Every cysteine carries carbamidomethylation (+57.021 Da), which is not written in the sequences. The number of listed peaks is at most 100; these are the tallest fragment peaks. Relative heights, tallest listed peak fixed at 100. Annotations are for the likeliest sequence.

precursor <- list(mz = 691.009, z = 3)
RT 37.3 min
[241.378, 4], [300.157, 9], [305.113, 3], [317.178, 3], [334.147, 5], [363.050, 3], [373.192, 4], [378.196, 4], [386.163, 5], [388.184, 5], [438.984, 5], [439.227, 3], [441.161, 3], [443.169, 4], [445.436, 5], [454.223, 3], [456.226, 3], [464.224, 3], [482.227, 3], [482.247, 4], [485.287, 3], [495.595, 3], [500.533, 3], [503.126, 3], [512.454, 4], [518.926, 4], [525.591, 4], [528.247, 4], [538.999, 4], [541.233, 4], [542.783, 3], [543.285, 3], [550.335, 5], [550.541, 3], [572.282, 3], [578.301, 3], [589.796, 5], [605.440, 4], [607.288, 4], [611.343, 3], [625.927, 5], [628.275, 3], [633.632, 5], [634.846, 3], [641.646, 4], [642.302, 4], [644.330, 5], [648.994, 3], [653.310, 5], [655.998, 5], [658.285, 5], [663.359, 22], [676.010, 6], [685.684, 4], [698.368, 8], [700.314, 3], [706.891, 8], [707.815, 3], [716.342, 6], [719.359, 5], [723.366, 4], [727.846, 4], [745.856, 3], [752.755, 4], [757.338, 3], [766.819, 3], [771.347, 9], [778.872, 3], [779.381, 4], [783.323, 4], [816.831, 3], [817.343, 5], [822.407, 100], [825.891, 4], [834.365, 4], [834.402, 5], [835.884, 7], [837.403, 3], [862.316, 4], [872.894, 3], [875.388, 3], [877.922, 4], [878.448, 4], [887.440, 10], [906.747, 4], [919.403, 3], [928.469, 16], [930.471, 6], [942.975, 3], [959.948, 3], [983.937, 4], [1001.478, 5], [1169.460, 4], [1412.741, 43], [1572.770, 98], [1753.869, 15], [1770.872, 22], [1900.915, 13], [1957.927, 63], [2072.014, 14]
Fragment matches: {"928.469": "y8", "542.783": "y9^2 +R", "578.301": "y10^2 +A", "634.846": "y11^2 +L", "663.359": "y12^2 +G", "1412.741": "y13 +S", "1572.770": "y14 +C", "822.407": "y15^2 +A", "1900.915": "y17 +EQ", "1957.927": "y18 +G", "653.310": "y18^3", "300.157": "b3 +LGE", "572.282": "b11^2", "716.342": "y6-H2O", "456.226": "y8-NH3^2", "698.368": "y13-NH3^2", "1753.869": "y16-H2O", "877.922": "y16-NH3^2", "482.227": "b5-NH3", "386.163": "internal-GEQA", "543.285": "y9^2 M+1"}
Shortlist:
1. LGEQACSGLARPPTVQACR: near certain, 99%
Modifications: only the fixed ones
Molecular formula: C84H143N29O28S2
Explained intensity: 55%
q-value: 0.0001

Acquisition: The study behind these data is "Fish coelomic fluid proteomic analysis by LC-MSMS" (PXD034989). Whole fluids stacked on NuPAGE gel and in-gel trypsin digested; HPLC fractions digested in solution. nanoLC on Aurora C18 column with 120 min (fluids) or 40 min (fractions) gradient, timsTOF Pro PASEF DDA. Digestion: trypsin. Instrument = timsTOF Pro.